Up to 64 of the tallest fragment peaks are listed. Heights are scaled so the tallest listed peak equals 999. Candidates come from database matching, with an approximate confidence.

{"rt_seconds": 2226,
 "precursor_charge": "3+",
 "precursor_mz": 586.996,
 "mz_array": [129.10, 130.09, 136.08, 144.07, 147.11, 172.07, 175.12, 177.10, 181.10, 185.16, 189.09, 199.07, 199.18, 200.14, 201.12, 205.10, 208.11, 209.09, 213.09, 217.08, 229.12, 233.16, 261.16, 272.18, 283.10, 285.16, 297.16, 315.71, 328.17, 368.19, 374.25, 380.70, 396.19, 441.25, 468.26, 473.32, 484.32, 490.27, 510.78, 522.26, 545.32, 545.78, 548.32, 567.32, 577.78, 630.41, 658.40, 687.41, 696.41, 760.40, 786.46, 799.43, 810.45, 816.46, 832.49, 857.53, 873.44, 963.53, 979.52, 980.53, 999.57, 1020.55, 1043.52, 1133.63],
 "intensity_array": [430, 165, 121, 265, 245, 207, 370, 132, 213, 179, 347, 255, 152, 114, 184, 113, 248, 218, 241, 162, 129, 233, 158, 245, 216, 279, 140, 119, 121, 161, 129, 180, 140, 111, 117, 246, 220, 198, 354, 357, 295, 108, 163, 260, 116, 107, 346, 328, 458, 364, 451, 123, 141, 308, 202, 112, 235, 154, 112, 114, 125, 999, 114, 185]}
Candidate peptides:
#1 FRQLIQVNPDILM(ox)R (confidence 0.90)
Elemental formula: C78H131N23O21S; Theoretical neutral mass: 1757.9611 Da; Matched intensity: 21%; Protein: Cyclic AMP receptor protein (crp, B6EML7); Observed mass: 1757.966 Da; Order taken from the database: F1-L4, V7-N8, P9-D10, I11-M13
Peak annotations: 786.46 is b6 | 175.12 is y1 | 760.40 is y6 | 658.40 is b5 | 545.32 is b4 | 208.11 is b3-NH3^2+ | 484.32 is y4-CH4SO | 380.70 is y6^2+ | 548.32 is y4 | 810.45 is y7-CH4SO | 999.57 is b8 | 630.41 is a5
Likely interfering peptide: DTQGNLIGFEVDVAKR, charge 3, m/z 587.98; its peaks: 217.08 is b2 | 374.25 is y3 | 473.32 is y4 | 687.41 is y6 | 816.46 is y7 | 963.53 is y8 | 1020.55 is y9 | 1133.63 is y10

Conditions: Taxon: Aliivibrio salmonicida LFI1238. Experimental condition: strain: LFI1238; medium: minimal medium with 1% beta-chitin as sole carbon source; time: mid-exponential phase. The digestion used trypsin. Mass spectrometer: Q Exactive. Fragmentation method: HCD.